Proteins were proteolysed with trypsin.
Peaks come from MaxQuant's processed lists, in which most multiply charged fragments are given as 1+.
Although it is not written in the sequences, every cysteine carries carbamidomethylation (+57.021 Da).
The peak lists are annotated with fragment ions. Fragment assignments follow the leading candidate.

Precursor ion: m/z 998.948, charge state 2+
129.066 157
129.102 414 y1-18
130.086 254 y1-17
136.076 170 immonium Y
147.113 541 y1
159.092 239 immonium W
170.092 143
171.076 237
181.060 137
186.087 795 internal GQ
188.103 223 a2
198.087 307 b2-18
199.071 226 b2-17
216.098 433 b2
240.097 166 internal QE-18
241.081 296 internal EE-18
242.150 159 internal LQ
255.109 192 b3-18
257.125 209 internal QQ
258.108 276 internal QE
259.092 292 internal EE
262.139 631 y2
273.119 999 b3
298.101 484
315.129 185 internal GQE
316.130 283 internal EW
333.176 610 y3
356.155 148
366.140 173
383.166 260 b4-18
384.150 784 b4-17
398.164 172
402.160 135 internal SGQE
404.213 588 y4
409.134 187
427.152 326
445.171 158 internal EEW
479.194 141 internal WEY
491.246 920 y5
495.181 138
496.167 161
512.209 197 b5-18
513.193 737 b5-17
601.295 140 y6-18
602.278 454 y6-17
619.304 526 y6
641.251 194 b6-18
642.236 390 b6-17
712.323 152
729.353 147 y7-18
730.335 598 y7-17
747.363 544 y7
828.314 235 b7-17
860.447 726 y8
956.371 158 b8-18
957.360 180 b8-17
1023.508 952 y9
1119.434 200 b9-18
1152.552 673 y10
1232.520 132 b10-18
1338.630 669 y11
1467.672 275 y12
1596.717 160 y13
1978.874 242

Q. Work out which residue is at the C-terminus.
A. Lysine (K)

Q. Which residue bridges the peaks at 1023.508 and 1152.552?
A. Observed difference: 129.044. Matching residue: glutamate (E). Residue mass: 129.043.

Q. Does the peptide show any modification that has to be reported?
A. No, there is none to report.

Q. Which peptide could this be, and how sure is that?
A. QSGQEEWEYLQQSAADK
Reliability: confident

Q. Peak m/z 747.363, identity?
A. The peak at m/z 747.363 is y7: the last 7 residues (QQSAADK), charge 1+.